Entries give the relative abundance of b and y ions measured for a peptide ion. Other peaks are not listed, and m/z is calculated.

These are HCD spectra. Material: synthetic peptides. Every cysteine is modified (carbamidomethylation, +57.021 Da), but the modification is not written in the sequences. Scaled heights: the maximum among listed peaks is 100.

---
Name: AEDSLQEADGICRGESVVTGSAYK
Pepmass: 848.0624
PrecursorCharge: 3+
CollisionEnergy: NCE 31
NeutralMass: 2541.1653
mzs: [147.113, 201.087, 310.176, 316.114, 381.213, 403.146, 468.245, 516.230, 525.267, 626.314, 627.328, 644.289, 707.343, 725.383, 763.885, 792.396, 824.451, 849.909, 885.428, 911.483, 949.949, 1013.979, 1040.526, 1070.521, 1097.547, 1114.037, 1171.550, 1413.679, 1502.654, 1583.785]
intensities: [35, 86, 67, 40, 26, 40, 14, 13, 35, 51, 18, 8, 18, 30, 3, 100, 7, 31, 61, 12, 73, 67, 5, 22, 9, 20, 20, 4, 5, 4]
ion: ["y1", "b2", "y2", "b3", "y3", "b4", "y4", "b5", "y5", "y6", "y12 2+", "b6", "y13 2+", "y7", "y14 2+", "y15 2+", "y8", "y16 2+", "y17 2+", "y9", "y18 2+", "y19 2+", "y10", "y20 2+", "y11", "y21 2+", "y22 2+", "y13", "b14", "y15"]

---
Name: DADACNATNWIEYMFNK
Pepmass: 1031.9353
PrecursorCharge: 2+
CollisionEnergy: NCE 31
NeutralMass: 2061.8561
mzs: [147.113, 187.071, 261.156, 302.098, 373.135, 408.224, 539.265, 702.328, 831.371, 944.455, 1119.416, 1130.534, 1244.577, 1345.625, 1361.543, 1416.662, 1530.705]
intensities: [18, 32, 41, 100, 35, 69, 55, 51, 53, 40, 14, 38, 24, 47, 14, 36, 21]
ion: ["y1", "b2", "y2", "b3", "b4", "y3", "y4", "y5", "y6", "y7", "b10", "y8", "y9", "y10", "b12", "y11", "y12"]

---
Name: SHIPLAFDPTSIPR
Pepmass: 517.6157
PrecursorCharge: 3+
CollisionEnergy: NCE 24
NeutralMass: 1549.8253
mzs: [175.119, 225.098, 236.648, 272.172, 274.663, 287.171, 310.182, 335.698, 338.182, 383.716, 385.256, 393.211, 435.235, 441.229, 466.745, 472.288, 489.756, 502.264, 540.280, 548.319, 573.336, 607.332, 619.356, 663.874, 670.388, 766.425, 785.415, 881.452, 932.484, 1003.521, 1166.584]
intensities: [1, 13, 1, 6, 1, 1, 3, 100, 37, 5, 4, 11, 2, 4, 1, 20, 2, 1, 1, 15, 17, 2, 42, 1, 59, 10, 9, 24, 2, 1, 1]
ion: ["y1", "b2", "y4 2+", "y2", "b5 2+", "y5 2+", "b6 2+", "y6 2+", "b3", "b7 2+", "y3", "y7 2+", "b4", "b8 2+", "y8 2+", "y4", "b9 2+", "y9 2+", "b10 2+", "b5", "y5", "y11 2+", "b6", "y12 2+", "y6", "b7", "y7", "b8", "y8", "y9", "b11"]

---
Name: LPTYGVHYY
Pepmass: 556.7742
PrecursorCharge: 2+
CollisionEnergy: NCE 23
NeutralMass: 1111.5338
mzs: [182.081, 211.144, 312.192, 345.145, 384.706, 401.182, 451.706, 466.237, 475.255, 482.203, 500.232, 581.272, 631.345, 638.293, 768.404, 801.357, 902.404, 931.467, 999.457]
intensities: [2, 12, 5, 10, 4, 1, 6, 15, 4, 5, 100, 1, 2, 12, 11, 11, 29, 2, 15]
ion: ["y1", "b2", "b3", "y2", "b7 2+", "y6 2+", "y7 2+", "b8 2+", "b4", "y3", "y8 2+", "y4", "b6", "y5", "b7", "y6", "y7", "b8", "y8"]

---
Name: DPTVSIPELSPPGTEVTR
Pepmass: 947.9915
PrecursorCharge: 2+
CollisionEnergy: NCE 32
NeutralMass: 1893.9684
mzs: [213.087, 314.135, 413.203, 500.235, 613.319, 759.400, 839.415, 856.452, 943.484, 1056.568, 1282.664, 1395.748, 1482.780]
intensities: [3, 11, 4, 12, 9, 3, 3, 16, 10, 6, 100, 3, 15]
ion: ["b2", "b3", "b4", "b5", "b6", "y7", "b8", "y8", "y9", "y10", "y12", "y13", "y14"]